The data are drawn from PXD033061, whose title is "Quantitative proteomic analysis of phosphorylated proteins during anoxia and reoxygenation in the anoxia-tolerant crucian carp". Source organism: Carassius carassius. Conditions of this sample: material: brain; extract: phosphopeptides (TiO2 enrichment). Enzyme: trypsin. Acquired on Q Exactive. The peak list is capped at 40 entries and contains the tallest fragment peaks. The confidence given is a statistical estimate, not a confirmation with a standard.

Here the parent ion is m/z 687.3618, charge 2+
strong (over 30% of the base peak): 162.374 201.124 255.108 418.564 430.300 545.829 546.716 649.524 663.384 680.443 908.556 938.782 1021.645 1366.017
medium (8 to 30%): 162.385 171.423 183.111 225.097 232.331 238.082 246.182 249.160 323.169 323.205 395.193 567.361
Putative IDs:
#1 NAS[Phospho]IDILHAIVK - 99%
Formula: C58H101N16O20P
Theoretical neutral mass: 1372.7116 Da
Mass error: -1.8 ppm
Explained intensity: 39%
Cleavages seen: 6 of 11
Measured neutral mass: 1372.709 Da
Marked peaks: {"246.182": "y2", "430.300": "y4", "567.361": "y5", "680.443": "y6", "908.556": "y8", "1021.645": "y9", "545.829": "y10-H3PO4^2+", "255.108": "b3-H3PO4"}